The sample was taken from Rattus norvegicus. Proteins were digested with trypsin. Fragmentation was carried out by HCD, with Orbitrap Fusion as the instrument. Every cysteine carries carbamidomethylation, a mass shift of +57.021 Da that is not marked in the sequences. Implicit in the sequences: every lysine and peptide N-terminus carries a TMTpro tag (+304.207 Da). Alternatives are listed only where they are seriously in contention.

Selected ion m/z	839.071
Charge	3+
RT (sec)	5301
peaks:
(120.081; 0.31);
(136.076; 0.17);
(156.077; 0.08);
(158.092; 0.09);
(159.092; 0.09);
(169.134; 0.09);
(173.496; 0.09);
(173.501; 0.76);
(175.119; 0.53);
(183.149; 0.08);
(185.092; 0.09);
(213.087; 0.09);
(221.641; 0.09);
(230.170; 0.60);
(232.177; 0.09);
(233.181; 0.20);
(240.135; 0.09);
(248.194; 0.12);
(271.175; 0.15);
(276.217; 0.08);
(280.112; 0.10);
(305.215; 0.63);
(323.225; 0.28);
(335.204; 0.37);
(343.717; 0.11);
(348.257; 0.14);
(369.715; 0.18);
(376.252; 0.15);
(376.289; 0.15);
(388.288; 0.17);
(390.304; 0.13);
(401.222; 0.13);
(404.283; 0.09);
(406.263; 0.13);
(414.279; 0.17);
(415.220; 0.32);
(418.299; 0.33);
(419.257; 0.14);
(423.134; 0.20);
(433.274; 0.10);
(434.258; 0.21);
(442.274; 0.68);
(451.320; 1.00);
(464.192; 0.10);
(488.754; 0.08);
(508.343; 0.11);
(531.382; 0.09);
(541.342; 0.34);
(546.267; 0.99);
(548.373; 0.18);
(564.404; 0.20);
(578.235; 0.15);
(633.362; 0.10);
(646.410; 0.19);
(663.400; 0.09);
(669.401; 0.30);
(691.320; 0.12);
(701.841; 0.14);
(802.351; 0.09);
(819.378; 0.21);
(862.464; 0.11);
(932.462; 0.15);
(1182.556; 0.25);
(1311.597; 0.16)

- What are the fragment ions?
  120.081 [immonium F]; 136.076 [immonium Y]; 158.092 [y1-NH3]; 175.119 [y1]; 221.641 [b1²⁺]; 271.175 [b2²⁺]; 305.215 [cleaved tag]; 335.204 [b3²⁺]; 414.279 [a1]; 415.220 [b4²⁺]; 423.134 [CFD internal]; 442.274 [b1]; 464.192 [y3]; 488.754 [b5²⁺]; 541.342 [b2]; 546.267 [b6²⁺]; 578.235 [y4]; 669.401 [b3]; 691.320 [y5]; 701.841 [b9-H2O²⁺]; 802.351 [y6-NH3]; 819.378 [y6]; 932.462 [y7]; 1182.556 [y9]; 1311.597 [y10]

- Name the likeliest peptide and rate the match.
  HVQCFDLESYLQLNCER, probability 0.99

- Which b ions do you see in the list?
  b1, b2, b3, b4, b5 and b6.